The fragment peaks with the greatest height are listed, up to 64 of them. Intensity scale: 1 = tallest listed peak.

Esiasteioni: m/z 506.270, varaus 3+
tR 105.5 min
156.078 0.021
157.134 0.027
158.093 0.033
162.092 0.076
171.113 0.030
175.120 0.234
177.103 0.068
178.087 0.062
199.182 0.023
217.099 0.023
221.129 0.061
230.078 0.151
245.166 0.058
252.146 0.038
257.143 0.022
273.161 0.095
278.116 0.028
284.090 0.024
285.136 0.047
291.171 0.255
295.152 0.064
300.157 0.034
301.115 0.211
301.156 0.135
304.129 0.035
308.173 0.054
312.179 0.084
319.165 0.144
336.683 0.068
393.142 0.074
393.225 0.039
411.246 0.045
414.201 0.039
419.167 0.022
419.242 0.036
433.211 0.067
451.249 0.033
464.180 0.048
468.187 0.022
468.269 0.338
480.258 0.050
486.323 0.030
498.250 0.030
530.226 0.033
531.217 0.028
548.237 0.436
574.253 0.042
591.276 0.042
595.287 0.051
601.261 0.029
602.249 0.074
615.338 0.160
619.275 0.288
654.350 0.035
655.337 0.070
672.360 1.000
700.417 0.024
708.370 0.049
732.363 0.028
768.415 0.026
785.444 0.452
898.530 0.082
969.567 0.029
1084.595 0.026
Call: [Acetyl]-LYNDAIIGFGVHR, 90%
Precursor neutral mass: 1515.788 Da
Fragment ions: 672.36 is y6+, 785.44 is y7+, 548.24 is b4+, 468.27 is y4+, 619.28 is b5+, 291.17 is a2+, 175.12 is y1+, 301.12 is int NDA, 615.34 is y5+, 230.08 is int ND, 319.17 is b2+, 301.16 is b2-H2O+, 312.18 is y2+, 898.53 is y8+, 393.14 is int YND, 602.25 is b5-NH3+, 655.34 is y6-NH3+, 336.68 is y6++, 433.21 is b3+, 295.15 is y2-NH3+, 308.17 is y5++, 464.18 is int YNDA, 411.25 is y3+, 591.28 is a5+, 393.23 is y7++, 414.20 is int NDAI, 300.16 is int DAI, 530.23 is b4-H2O+, 158.09 is y1-NH3+, 171.11 is int IG, 969.57 is y9+, 601.26 is b5-H2O+, 278.12 is int YN, 732.36 is b6+, 768.42 is y7-NH3+, 1084.60 is y10+

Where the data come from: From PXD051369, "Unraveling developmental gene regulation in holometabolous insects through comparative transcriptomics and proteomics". Sampled organism(s): Bombyx mori. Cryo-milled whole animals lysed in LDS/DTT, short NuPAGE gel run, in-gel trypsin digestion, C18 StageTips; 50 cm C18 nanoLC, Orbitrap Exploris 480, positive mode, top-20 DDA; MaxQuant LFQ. Recorded for this sample: material: whole animal; time: pupa, day 3 post-pupation; stage: pupa. The digesting enzyme was trypsin. Mass spectrometer: Orbitrap Exploris 480. Fragmentation method: HCD.